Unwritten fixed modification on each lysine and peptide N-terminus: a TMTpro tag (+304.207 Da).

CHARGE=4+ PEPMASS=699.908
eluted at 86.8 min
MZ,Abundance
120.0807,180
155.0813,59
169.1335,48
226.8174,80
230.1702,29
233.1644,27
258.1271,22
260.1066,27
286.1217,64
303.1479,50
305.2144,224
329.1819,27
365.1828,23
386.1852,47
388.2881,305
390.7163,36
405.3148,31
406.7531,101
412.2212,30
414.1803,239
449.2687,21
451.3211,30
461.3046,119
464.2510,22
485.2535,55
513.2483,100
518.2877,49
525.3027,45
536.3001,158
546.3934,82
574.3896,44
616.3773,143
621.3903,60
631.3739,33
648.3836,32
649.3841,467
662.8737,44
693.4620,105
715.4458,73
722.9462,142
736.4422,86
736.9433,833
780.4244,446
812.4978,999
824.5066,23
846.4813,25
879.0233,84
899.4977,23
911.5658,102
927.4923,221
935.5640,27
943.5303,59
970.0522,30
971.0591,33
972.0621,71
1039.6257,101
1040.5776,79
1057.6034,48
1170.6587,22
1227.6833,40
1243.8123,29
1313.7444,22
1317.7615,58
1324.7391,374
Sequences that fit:
1. GSSLMFLKPGMQVPVSQLIR (high)
PTMs: only the fixed ones
Intensity explained: 79%
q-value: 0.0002
Neutral mass: 2795.603 Da
Stretches of unproven order: G1-S2, S16-R20
Peak identities:
immonium F	120.0807
int. PG	155.0813
int. MQ	260.1066
int. PGM	286.1217
cleaved tag	305.2144
int. SQL	329.1819
y7++	406.7531
int. PVSQ	412.2212
int. PGMQ	414.1803
b2	449.2687
int. PGMQV	513.2483
b3-H2O	518.2877
int. PVSQL	525.3027
b3	536.3001
int. LK	546.3934
y5	616.3773
a4	621.3903
b4-H2O	631.3739
b4	649.3841
y12++	662.8737
int. FLK	693.4620
y6	715.4458
b8++	736.9433
b5	780.4244
y7	812.4978
int. MFLK	824.5066
y13++	879.0233
a6	899.4977
y8	911.5658
b6	927.4923
y14++	935.5640
b12++	943.5303
y9	1039.6257
b7	1040.5776
y10	1170.6587
y11	1227.6833
y12	1324.7391

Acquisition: Protease: trypsin. Mass spectrometer: Orbitrap Fusion Lumos.